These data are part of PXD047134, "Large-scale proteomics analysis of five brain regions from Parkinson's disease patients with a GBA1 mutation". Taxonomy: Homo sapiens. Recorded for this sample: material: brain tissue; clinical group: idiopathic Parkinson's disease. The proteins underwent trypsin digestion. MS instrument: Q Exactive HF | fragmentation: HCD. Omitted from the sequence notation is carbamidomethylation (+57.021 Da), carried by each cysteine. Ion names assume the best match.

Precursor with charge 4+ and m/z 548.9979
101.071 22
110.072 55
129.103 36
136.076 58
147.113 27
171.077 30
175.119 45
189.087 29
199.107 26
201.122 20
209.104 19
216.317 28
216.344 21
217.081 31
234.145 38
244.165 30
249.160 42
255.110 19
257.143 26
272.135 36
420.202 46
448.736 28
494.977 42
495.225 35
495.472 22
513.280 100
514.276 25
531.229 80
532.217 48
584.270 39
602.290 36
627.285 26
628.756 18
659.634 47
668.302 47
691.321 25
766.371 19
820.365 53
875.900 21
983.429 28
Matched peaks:
175.119,y1 +R
513.280,y5
257.143,y5²⁺
668.302,y12²⁺
875.900,y16²⁺
584.270,y16³⁺
627.285,y17³⁺ +E
659.634,y18³⁺ +P
494.977,y18⁴⁺
217.081,b2 +TD
189.087,a2
110.072,imm(H)
495.225,y18⁴⁺ iso1
495.472,y18⁴⁺ iso2
Putative IDs:
* TDPESGDRCPELDAHPSGPR	80%